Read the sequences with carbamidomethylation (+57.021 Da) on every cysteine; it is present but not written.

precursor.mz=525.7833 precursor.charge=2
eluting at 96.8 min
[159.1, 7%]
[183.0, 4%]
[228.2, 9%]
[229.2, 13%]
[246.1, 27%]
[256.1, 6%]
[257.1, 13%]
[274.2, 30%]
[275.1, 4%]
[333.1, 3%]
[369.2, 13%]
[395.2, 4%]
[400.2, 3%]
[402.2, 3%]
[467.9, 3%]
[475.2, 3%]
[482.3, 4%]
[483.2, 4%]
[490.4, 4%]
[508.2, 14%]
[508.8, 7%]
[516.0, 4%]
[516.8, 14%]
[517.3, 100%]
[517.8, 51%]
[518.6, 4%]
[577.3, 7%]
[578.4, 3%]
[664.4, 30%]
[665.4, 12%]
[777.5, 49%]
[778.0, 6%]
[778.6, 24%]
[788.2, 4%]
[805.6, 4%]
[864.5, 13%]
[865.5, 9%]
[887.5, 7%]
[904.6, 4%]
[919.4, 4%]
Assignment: WSLSSMIVK (very strong)
Molecular formula: C48H79N11O13S
Mass error: -5.6 ppm
Bonds covered: 6 of 8
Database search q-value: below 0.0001
Protein match: Phosphatidylinositol 3-kinase (AB1Y20_019225, A0AB34JR45)
Residues: 518-526
Protein's organism: Prymnesium parvum
Observed mass: 1049.552 Da
Identified fragments:
[159.1, 7%] n/a
[183.0, 4%] n/a
[228.2, 9%] y2-H2O
[229.2, 13%] y2-NH3
[246.1, 27%] a2 or y2
[256.1, 6%] b2-H2O
[257.1, 13%] n/a
[274.2, 30%] b2
[275.1, 4%] n/a
[333.1, 3%] n/a
[369.2, 13%] b3-H2O
[395.2, 4%] n/a
[400.2, 3%] n/a
[402.2, 3%] n/a
[467.9, 3%] n/a
[475.2, 3%] n/a
[482.3, 4%] n/a
[483.2, 4%] n/a
[490.4, 4%] y4
[508.2, 14%] n/a
[508.8, 7%] n/a
[516.0, 4%] n/a
[516.8, 14%] n/a
[517.3, 100%] p-H2O^2
[517.8, 51%] p-NH3^2
[518.6, 4%] n/a
[577.3, 7%] y5
[578.4, 3%] y5 iso1
[664.4, 30%] y6
[665.4, 12%] y6 iso1
[777.5, 49%] y7
[778.0, 6%] n/a
[778.6, 24%] n/a
[788.2, 4%] n/a
[805.6, 4%] n/a
[864.5, 13%] y8
[865.5, 9%] y8 iso1
[887.5, 7%] b8-NH3
[904.6, 4%] b8
[919.4, 4%] n/a

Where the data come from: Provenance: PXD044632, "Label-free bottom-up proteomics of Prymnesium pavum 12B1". Organism: Prymnesium parvum. Bottom-up label-free proteomics of the haptophyte alga Prymnesium parvum strain 12B1, aimed at finding tryptic peptides that confirm expression of the putative giant PKZILLA polyketide synthase proteins. One cell pellet was digested and injected three times as technical replicates. Peptides were generated by digestion with trypsin. Acquisition: CID on Orbitrap Fusion. Expect fragment mass errors of up to 0.5 m/z.